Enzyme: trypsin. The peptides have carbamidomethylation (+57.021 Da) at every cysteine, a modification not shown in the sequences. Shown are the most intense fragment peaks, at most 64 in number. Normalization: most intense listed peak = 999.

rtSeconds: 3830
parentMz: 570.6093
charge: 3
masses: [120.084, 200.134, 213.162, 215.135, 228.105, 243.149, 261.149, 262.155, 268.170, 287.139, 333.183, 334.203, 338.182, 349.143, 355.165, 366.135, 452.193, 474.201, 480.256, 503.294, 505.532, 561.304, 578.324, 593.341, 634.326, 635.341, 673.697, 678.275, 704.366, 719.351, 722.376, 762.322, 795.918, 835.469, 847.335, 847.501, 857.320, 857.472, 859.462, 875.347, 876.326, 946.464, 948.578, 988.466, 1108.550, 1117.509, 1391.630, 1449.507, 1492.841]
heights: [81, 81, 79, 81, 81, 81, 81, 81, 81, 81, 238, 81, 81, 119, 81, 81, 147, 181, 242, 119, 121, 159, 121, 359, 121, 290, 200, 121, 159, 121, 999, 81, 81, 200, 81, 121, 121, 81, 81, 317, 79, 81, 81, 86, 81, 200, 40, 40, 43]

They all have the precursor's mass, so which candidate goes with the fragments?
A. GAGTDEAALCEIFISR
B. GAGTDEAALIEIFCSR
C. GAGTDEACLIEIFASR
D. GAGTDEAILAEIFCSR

C = GAGTDEACLIEIFASR.

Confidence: 0.99
Peak labels: 262.155: y2, 333.183: y3, 480.256: y4, 593.341: y5, 722.376: y6, 835.469: y7, 948.578: y8, 1108.550: y9, 287.139: b4, 875.347: b9, 988.466: b10, 1117.509: b11, 704.366: y6-H2O, 857.320: b9-H2O, 474.201: internal EACL, 503.294: internal IEIF